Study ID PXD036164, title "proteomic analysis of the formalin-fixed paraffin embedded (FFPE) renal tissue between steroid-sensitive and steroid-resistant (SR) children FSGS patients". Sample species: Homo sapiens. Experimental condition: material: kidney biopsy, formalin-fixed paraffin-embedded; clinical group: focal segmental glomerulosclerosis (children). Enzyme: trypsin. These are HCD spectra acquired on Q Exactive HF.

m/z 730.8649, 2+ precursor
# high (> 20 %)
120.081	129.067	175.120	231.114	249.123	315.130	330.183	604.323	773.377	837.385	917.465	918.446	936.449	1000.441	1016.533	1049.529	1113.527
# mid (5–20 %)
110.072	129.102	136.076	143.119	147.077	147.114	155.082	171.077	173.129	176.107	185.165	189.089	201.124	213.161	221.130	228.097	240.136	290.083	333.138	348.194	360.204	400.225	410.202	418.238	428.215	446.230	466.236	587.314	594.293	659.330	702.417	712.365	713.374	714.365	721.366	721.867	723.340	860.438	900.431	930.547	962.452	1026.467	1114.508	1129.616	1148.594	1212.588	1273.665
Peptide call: not identified